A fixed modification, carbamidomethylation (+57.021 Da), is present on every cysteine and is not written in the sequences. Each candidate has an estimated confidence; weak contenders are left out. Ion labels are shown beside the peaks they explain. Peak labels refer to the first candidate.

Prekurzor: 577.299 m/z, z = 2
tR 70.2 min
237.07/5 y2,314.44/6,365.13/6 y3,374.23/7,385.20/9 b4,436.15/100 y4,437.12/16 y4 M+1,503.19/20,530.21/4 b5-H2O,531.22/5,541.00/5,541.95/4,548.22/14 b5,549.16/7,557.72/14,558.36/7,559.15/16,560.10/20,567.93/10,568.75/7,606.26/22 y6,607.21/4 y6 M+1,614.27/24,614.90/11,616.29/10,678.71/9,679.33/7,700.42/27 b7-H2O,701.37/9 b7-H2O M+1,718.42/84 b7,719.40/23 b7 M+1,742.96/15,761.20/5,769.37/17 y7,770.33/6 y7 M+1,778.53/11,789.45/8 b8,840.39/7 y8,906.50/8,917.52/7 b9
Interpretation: LSIAYGIAQAM(ox), near certain
PTMs: oxidation on M11
Monoisotopic mass: 1152.5849 Da
Intensity explained: 62%
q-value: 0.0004
From protein: Enoyl-[acyl-carrier-protein] reductase [NADH] FabI (fabI, P0AEK5)
Protein positions: 18-28
Taxon: Escherichia coli
Termini: one end was not made by the enzyme
Residues whose order the peaks leave open: L1-I3, G6-I7, A10-M11

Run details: Species: Escherichia coli. Conditions of this sample: method: C18 nanoLC, Orbitrap Fusion Lumos, positive mode, DDA CID. Digestion of the proteins employed trypsin. Fragmentation type: CID. MS2 resolution: low (0.5 m/z tolerance).